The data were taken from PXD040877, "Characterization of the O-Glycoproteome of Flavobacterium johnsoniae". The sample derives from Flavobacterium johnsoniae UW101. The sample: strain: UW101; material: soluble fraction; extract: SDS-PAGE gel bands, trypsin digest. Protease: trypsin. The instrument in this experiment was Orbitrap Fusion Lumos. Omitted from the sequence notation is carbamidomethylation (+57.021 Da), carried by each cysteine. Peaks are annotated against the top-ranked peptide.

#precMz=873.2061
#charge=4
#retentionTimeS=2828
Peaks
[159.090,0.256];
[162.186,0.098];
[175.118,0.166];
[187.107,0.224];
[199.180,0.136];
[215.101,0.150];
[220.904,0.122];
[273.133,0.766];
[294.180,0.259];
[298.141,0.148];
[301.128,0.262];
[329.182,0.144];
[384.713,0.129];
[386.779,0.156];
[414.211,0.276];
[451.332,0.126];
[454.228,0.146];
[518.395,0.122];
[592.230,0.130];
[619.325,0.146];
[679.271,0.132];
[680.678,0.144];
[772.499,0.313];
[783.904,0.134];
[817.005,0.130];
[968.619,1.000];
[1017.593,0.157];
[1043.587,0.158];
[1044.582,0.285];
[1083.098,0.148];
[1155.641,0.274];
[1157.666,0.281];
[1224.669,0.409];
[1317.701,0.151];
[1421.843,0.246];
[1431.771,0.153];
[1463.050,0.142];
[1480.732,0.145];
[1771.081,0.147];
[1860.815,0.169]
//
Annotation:
175.118 y1
772.499 y7
968.619 y9
1421.843 y13
1017.593 y18++
1155.641 y20++
301.128 b2
414.211 b3
273.133 a2
329.182 internal TVQ
454.228 internal DPQI
159.090 immonium W
Proposed sequence: NWIDTVQWHFEDIIRDPQIDPVAALTLKR
P(correct): 90%
Share of listed intensity explained: 46%
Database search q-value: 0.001
Protein match: DUF4254 domain-containing protein (Fjoh_1045, A5FL35)
Organism: Flavobacterium johnsoniae